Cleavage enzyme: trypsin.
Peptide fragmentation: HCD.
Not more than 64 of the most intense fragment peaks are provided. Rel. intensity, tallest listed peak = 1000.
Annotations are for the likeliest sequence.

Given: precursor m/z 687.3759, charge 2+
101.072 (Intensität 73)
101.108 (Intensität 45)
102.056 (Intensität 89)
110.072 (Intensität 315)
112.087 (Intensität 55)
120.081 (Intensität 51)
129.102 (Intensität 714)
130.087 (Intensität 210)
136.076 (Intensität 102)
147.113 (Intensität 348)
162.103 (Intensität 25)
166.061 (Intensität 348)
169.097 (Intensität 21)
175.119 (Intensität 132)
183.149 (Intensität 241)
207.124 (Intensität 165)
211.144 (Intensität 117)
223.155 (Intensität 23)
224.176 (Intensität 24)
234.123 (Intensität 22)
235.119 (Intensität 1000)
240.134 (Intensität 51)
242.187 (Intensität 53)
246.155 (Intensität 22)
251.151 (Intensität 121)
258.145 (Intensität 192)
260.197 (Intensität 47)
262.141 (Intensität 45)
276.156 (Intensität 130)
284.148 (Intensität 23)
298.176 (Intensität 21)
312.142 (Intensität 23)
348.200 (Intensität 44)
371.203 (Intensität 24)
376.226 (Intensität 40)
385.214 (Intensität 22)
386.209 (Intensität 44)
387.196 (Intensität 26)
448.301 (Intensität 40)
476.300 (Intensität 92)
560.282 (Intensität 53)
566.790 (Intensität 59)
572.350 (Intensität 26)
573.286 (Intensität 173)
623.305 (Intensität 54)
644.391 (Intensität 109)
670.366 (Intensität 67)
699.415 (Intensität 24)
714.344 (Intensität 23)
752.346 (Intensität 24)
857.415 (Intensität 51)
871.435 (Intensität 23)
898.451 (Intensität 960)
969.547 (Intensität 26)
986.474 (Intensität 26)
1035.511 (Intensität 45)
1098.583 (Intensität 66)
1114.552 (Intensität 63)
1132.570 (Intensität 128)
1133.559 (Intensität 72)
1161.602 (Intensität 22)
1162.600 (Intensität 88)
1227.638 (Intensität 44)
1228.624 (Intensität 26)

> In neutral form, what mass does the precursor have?
Computed: 1372.737 Da. Method: (m/z − 1.00728) × 2.

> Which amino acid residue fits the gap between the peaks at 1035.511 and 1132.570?
Observed difference: 97.059. Matching residue: proline (P). Residue mass: 97.053.

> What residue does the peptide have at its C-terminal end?
Lysine, written K.

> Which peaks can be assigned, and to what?
a1 101.108, immonium E 102.056, immonium H 110.072, y1-H2O 129.102, y1-NH3 130.087, y1 147.113, internal PA 169.097, internal LP-CO 183.149, internal PH-CO 207.124, internal LP 211.144, b2-H2O 224.176, internal PH 235.119, b2 242.187, y2-H2O 258.145, y2 276.156, a4 448.301, b4 476.300, internal PHPDL 560.282, y10++ 566.790, y5 573.286, internal PDLPAE 623.305, b6-H2O 670.366, y8 898.451, b9 969.547, y9 1035.511, b10 1098.583, y10-H2O 1114.552, y10 1132.570, b11 1227.638, y11-NH3 1228.624

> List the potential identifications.
  KLPHPDLPAEEK (very high)